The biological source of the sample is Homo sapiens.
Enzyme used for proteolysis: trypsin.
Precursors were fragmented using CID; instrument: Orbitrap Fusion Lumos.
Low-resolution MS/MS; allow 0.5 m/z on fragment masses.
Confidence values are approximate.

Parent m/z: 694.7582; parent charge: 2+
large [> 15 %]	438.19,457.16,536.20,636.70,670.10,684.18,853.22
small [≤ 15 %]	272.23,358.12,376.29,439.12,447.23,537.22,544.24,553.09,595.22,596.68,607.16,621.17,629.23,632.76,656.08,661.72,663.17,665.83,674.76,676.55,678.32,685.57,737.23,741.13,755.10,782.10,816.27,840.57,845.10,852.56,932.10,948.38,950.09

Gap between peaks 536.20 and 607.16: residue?
Measured gap 70.96 versus residue mass 71.04: a match to alanine (A).

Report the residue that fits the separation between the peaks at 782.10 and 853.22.
The distance between the peaks is 71.12, which fits the residue mass of alanine (A), 71.04.

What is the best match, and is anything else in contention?
(+42.01)-AEDVSS(+79.97)AAPS(+79.97)PR, 0.95

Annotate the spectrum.
272.23: y(2)
358.12: b(3)
438.19: y(4)-H3PO4
457.16: b(4)
536.20: y(4)
537.22: y(4) M+1
544.24: b(5)
607.16: y(5)
678.32: y(6)
684.18: b(7)-H3PO4
782.10: b(7)
853.22: b(8)
932.10: y(8)

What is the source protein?
Telomeric repeat-binding factor 1 (TERF1, P54274), residues 2 to 13.

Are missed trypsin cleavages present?
No.

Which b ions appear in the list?
b3, b4, b5, b7 and b8.

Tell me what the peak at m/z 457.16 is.
The ion observed at m/z 457.16 is b(4). It represents the first 4 residues (AEDV), charge 1+.